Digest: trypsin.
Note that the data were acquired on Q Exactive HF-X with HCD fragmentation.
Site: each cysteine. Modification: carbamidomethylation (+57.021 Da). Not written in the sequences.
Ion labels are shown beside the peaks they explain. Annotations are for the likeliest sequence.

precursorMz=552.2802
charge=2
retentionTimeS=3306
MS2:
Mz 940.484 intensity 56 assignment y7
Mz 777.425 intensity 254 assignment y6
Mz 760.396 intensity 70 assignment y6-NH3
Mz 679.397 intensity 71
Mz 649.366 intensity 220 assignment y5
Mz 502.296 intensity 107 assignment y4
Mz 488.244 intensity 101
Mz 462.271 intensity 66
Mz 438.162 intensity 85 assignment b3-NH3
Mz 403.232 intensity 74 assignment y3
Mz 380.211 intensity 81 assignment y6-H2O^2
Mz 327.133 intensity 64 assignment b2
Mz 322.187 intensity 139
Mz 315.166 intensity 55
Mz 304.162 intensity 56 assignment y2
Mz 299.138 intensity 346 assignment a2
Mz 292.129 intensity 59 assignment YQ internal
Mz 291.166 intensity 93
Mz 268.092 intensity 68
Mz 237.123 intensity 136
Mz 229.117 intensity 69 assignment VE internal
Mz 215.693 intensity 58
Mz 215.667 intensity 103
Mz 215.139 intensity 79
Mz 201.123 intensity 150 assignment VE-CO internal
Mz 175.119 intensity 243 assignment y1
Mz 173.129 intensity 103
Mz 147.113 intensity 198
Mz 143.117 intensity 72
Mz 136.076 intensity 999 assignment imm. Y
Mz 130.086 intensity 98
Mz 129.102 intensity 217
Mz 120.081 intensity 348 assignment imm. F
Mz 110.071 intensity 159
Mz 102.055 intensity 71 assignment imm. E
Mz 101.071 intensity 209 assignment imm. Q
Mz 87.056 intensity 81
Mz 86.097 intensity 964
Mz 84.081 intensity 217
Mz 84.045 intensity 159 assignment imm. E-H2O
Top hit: YYQFVVER - 99%
Mods: none | Calculated mass: 1102.5447 Da | Intensity explained: 55% | Bond coverage: 7 of 7 | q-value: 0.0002 | Order not fixed by the main ion series: none